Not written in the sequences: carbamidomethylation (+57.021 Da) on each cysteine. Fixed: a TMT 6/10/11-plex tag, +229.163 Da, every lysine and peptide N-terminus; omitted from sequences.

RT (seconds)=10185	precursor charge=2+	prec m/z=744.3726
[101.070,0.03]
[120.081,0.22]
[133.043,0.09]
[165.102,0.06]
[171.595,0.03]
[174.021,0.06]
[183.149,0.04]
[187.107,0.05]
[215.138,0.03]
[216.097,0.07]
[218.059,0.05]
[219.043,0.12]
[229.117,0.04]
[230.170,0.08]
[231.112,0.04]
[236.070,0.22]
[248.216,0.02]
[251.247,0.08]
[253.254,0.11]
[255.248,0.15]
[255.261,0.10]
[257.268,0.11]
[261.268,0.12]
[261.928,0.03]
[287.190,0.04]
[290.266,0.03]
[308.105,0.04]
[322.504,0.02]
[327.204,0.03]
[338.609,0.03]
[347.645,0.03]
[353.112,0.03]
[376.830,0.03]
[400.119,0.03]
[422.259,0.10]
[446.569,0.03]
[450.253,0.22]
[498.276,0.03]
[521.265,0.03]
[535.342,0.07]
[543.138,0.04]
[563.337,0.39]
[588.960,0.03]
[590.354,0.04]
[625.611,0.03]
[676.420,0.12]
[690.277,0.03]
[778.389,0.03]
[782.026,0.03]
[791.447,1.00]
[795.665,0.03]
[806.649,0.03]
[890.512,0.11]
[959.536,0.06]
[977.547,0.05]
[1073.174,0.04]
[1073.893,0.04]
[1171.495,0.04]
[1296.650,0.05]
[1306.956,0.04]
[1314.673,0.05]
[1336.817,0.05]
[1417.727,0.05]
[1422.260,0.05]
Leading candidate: GYILDVSQFCG
Reliability: near certain, 99%
Mods: only the fixed ones; Formula: C64[13C]4H103N14[15N]O20S; Calculated mass: 1486.7329 Da; Matched intensity: 59%; Backbone bonds with an ion: 8 of 10; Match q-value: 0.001; Termini: one end was not made by the enzyme; Order taken from the database: Q8-F9, C10-G11
What each peak is: 101.070 immonium Q; 120.081 immonium F; 133.043 immonium C(cam); 187.107 internal-VS; 216.097 internal-SQ; 218.059 y(2)-H2O; 229.117 internal-LD; 230.170 cleaved tag; 236.070 y(2); 287.190 b(1); 308.105 internal-FC; 422.259 a(2); 450.253 b(2); 535.342 a(3); 563.337 b(3); 676.420 b(4); 791.447 b(5); 890.512 b(6); 959.536 b(7)-H2O; 977.547 b(7)

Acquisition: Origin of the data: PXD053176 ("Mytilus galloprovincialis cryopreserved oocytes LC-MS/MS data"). organism=Mytilus galloprovincialis. Conditions of this sample: material: oocytes; multiplexed conditions: seawater control, DMSO 1.5 M, ethylene glycol 1.5 M, each cryoprotectant with flash freezing or monitored slow freezing; fraction: 5. The protein sample was treated with trypsin for digestion. Data acquired on LTQ Orbitrap Elite.